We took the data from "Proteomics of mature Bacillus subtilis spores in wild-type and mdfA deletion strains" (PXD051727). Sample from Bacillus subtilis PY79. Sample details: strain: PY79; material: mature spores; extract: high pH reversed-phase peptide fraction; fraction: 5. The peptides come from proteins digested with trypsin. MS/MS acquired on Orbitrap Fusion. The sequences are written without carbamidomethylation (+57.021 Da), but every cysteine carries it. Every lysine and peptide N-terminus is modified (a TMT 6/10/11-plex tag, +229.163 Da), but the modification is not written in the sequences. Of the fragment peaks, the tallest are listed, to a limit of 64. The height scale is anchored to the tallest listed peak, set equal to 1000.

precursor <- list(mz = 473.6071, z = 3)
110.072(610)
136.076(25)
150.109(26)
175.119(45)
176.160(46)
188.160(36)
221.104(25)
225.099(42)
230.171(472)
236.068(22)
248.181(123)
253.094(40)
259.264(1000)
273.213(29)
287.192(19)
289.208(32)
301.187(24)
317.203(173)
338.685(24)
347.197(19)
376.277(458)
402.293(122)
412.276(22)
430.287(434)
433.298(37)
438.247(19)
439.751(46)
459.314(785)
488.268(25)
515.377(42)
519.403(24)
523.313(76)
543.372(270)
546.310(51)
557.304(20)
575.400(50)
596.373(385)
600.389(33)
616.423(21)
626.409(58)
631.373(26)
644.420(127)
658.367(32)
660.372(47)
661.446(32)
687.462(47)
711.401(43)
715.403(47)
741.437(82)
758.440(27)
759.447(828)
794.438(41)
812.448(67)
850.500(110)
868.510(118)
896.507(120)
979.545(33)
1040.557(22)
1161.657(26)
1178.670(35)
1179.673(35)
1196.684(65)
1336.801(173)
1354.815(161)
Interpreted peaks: 376.28 y1, 523.31 y2, 660.37 y3, 317.20 b1, 430.29 b2, 543.37 b3, 644.42 b4, 759.45 b5, 896.51 b6, 459.31 y2-64, 596.37 y3-64, 711.40 y4-64, 812.45 y5-64, 412.28 b2-18, 626.41 b4-18, 741.44 b5-18, 439.75 b6-18^2, 979.55 b7-64, 289.21 a1, 402.29 a2, 515.38 a3, 616.42 a4, 868.51 a6, 225.10 internal DH-28, 253.09 internal DH, 110.07 imm(H), 230.17 cleaved tag
Call: SILTDHM[Oxidation]K (confident, 99%)
PTMs: oxidation on M7
Elemental formula: C56[13C]8H109N13[15N]2O18S
Monoisotopic mass: 1417.8005 Da
Precursor error: -0.7 ppm
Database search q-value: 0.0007
Source protein: AB hydrolase superfamily protein YvaM (yvaM, O32234)
Observed mass: 1417.799 Da
Residues the ladder does not order: none